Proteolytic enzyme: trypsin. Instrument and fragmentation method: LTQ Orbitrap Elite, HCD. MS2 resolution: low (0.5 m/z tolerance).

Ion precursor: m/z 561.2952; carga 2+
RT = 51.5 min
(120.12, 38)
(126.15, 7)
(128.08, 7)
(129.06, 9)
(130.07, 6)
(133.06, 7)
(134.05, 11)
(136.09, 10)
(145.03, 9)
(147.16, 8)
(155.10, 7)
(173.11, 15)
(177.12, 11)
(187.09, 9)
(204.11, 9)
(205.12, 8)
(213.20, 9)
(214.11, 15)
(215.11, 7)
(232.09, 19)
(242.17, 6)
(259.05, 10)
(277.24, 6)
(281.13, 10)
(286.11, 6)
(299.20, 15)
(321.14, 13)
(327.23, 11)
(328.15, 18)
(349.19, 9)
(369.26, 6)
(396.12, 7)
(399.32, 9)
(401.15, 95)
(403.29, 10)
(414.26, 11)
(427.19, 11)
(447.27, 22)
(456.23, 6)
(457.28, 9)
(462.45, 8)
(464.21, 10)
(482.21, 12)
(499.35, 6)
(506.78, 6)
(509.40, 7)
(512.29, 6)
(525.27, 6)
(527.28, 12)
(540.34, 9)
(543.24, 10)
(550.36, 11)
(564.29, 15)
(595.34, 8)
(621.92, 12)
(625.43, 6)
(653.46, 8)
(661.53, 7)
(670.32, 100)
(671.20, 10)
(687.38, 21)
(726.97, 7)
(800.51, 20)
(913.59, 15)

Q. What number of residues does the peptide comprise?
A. Residues: 12.

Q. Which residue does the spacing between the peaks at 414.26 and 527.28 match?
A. They sit 113.02 apart, and that matches leucine or isoleucine (L/I) (residue mass 113.08).

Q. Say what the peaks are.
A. {"134.05": "y1 +D", "281.13": "y2 +F", "482.21": "y5 +GSG", "595.34": "y6 +L", "129.06": "b2 +AG", "242.17": "b3 +I", "414.26": "b5 +TA", "527.28": "b6 +L", "464.21": "y5-H2O", "396.12": "b5-H2O", "509.40": "b6-H2O", "214.11": "a3", "499.35": "a6", "120.12": "Imm-F"}

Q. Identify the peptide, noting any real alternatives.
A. AGITALLGSGFD
Est. probability: 0.99

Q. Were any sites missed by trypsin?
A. It has none.

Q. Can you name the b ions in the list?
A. b2, b3, b5 and b6.